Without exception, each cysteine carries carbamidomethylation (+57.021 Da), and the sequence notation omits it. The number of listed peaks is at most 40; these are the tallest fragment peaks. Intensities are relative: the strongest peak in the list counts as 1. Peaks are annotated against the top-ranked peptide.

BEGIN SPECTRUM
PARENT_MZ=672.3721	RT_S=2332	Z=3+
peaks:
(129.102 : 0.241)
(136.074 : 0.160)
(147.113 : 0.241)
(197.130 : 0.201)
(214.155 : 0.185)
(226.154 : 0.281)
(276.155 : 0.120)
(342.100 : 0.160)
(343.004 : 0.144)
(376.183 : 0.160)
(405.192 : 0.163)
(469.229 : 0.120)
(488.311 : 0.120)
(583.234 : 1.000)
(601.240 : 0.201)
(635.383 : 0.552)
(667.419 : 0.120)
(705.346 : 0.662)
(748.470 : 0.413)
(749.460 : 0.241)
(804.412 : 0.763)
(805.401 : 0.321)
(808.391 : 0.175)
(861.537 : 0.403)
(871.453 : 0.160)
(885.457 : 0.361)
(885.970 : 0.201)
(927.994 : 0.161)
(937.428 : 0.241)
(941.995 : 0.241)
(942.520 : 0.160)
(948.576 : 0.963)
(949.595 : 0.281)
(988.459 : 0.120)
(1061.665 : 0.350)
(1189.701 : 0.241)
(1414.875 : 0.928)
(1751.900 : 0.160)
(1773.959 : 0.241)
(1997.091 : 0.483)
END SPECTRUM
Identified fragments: 129.102 is y1-H2O; 147.113 is y1; 214.155 is a2; 226.154 is int. PK; 405.192 is b7-NH3(2+); 488.311 is y4; 583.234 is b5-H2O; 601.240 is b5; 635.383 is y5; 748.470 is y6; 808.391 is b7-H2O; 861.537 is y7; 937.428 is b8-NH3; 948.576 is y8; 1061.665 is y9; 1189.701 is y10; 1414.875 is y12; 1773.959 is y15
Candidate peptides:
1. QLEDDPKQLSLLFDILK, 99%
Modifications: none | Monoisotopic mass: 2014.0987 Da | Mass error: -2.1 ppm | Explained intensity: 56% | Backbone bonds with an ion: 10 of 16 | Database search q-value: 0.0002

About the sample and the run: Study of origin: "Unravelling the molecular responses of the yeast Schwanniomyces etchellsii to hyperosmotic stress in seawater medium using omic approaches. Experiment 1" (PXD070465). Conditions of this sample: organism: Schwanniomyces etchellsii; strain: CECT 11406; material: yeast cells. The enzyme used for digestion was trypsin. Analysis was carried out on TripleTOF 6600+.